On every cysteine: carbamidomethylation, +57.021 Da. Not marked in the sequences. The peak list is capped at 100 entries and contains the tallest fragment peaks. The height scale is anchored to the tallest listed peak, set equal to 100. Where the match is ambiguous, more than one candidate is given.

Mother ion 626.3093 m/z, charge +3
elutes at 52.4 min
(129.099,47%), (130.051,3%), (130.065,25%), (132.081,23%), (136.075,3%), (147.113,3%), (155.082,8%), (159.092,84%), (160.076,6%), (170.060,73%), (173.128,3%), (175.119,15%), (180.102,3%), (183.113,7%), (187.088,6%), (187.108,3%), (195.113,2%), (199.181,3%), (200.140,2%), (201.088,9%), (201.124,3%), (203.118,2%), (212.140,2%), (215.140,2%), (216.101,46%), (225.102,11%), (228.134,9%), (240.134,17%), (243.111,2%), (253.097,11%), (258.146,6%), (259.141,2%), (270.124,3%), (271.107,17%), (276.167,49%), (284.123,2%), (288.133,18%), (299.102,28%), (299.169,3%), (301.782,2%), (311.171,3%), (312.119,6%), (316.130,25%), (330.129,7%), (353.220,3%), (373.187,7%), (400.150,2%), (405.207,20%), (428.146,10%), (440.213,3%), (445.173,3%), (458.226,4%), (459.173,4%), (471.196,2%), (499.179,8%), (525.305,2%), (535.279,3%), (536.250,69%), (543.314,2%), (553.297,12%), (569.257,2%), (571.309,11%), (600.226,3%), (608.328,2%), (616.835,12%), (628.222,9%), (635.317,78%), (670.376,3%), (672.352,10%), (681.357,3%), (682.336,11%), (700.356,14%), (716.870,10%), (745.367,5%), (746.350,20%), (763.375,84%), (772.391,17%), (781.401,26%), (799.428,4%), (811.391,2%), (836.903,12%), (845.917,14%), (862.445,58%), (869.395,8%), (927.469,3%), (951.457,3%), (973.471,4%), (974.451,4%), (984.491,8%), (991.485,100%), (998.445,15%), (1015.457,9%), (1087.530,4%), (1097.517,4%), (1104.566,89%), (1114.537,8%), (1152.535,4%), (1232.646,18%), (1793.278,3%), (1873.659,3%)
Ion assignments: no assignments
ID: unknown
Neutral mass: 1875.906 Da

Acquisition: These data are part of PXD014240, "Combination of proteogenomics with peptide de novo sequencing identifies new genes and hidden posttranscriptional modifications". The origin of the sample is Sordaria macrospora. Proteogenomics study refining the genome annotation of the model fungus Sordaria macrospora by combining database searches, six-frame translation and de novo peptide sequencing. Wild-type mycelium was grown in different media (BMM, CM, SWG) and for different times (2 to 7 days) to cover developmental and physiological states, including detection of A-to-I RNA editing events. Conditions of this sample: strain: R19027 (wild type); genotype: wild type; genome: PRJNA391581; material: mycelium; time: 7 days; medium: BMM liquid medium; method: trypsin digestion, pH 8. The peptides come from proteins digested with trypsin.